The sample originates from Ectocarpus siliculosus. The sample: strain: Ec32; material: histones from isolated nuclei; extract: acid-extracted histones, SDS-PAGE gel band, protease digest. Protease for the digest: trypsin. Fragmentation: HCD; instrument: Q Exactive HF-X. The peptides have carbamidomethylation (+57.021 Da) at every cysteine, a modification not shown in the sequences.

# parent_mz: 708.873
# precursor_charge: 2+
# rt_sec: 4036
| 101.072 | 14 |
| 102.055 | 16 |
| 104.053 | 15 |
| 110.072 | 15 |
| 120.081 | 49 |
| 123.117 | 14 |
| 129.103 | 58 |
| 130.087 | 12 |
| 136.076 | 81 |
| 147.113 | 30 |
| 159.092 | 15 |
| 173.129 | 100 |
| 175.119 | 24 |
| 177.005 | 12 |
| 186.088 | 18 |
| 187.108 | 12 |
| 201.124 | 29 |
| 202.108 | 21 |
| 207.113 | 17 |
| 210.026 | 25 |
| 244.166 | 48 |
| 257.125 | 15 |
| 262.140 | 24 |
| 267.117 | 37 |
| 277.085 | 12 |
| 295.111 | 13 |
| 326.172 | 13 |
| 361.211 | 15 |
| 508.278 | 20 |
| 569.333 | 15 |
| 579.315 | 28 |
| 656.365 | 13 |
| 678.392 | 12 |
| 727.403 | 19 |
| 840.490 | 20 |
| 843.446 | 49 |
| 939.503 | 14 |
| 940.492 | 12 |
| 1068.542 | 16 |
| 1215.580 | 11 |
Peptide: YADNLLASPLDPK
Certainty: 0.99
Other possibilities: none close
PTMs: none; Formula: C64H101N15O21; Calculated monoisotopic mass: 1415.7296 Da; Matched intensity: 33%; Backbone bonds with an ion: 6 of 12; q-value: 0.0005; Protein match: Peptide n-glycanase, putative (Esi_0144_0041, D7FKH8); Residues: 1249-1261; Precursor neutral mass: 1415.731 Da; Residues the ladder does not order: Y1-L5, P9-D11
Ion assignments:
- 147.11: y1
- 244.17: y2
- 569.33: y5
- 656.37: y6
- 727.40: y7
- 840.49: y8
- 129.10: y1-18
- 130.09: y1-17
- 207.11: a2
- 326.17: int(PLD)
- 136.08: immonium Y
Further peaks fit a co-eluting peptide: TVM(+15.99)ENFVAFVDK (2+, m/z 708.35): b2 201.12, y2 262.14, y3 361.21, y4 508.28, y5 579.32, y8 939.50, y9 1068.54, y10 1215.58